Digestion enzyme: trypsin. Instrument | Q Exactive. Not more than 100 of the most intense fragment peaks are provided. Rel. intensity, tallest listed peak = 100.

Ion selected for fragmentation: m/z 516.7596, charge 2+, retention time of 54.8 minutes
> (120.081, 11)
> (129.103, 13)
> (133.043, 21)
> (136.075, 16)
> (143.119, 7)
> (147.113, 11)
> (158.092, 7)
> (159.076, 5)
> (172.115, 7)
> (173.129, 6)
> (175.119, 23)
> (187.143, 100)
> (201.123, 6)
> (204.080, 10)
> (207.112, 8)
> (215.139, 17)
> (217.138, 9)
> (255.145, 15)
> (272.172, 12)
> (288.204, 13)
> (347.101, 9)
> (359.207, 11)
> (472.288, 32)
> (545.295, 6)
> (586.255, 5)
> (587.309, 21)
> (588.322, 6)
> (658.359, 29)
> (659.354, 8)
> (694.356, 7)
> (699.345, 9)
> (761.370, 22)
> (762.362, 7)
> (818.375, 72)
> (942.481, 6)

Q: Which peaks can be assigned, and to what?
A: 175.119 [y1 +R]; 272.172 [y2 +P]; 359.207 [y3 +S]; 472.288 [y4 +L]; 587.309 [y5 +D]; 658.359 [y6 +A]; 818.375 [y7 +C(cam)]; 215.139 [b2 +TL]; 158.092 [y1-NH3]; 255.145 [y2-NH3]; 187.143 [a2]; 173.129 [int. LS-CO]; 201.123 [int. LS]; 347.101 [int. C(cam)AD]; 133.043 [imm(C(cam))]

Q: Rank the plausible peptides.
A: TLC(cam)ADLSPR (0.99)

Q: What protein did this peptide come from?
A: Xaa-Pro aminopeptidase 1 (Xpnpep1, O54975), residues 277 to 285.